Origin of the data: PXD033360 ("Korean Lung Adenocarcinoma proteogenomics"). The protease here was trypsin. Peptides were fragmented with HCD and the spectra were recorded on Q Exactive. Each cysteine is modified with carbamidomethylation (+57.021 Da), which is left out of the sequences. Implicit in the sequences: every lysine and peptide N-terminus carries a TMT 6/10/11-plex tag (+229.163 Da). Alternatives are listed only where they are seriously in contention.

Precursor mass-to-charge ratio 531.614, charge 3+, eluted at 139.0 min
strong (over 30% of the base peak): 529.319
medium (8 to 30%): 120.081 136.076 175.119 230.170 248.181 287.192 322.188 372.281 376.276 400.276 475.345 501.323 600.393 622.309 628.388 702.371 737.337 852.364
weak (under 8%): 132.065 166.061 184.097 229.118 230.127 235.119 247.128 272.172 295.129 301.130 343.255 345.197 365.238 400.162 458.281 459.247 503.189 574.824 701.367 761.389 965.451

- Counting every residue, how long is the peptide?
  Number of residues: 11.

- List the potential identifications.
  GLEVIN[Deamidated]DYHFR (99%)

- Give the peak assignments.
  Imm-F = 120.081, Imm-Y = 136.076, y1 = 175.119, internal EV = 229.118, y3(2+) = 230.127, tag ion = 230.170, b1 = 287.192, internal YH = 301.130, y2 = 322.188, a2 = 372.281, b2 = 400.276, y3 = 459.247, a3 = 501.323, b3 = 529.319, a4 = 600.393, y4 = 622.309, b4 = 628.388, y5 = 737.337, y6 = 852.364, y7 = 965.451

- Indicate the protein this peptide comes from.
  Pyrin and HIN domain-containing protein 1 (PYHIN1, Q6K0P9), residues 13 to 23 (not unique: other genes encoding it, 1).